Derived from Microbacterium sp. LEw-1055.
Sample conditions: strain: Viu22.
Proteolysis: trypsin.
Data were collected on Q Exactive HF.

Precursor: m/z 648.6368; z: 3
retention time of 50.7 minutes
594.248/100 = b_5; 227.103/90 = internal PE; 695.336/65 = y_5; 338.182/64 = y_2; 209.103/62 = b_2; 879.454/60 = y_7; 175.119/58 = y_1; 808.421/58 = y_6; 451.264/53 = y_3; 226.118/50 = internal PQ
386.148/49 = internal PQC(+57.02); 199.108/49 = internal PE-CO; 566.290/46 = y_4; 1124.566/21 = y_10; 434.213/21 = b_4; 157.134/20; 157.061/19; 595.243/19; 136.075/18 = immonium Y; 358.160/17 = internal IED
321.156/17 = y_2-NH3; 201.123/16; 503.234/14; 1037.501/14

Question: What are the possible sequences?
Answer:
1. HAPQC(+57.02)PESSAAIEDIYR (almost certain)

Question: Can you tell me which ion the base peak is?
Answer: The ion observed at m/z 594.248 is b_5. It represents the first 5 residues (HAPQC), charge 1+.

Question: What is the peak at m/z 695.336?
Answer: The peak at m/z 695.336 belongs to y_5, i.e. the last 5 residues (EDIYR), charge 1+.

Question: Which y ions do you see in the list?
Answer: y1, y2, y3, y4, y5, y6, y7 and y10.

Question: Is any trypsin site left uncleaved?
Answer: Count: 0.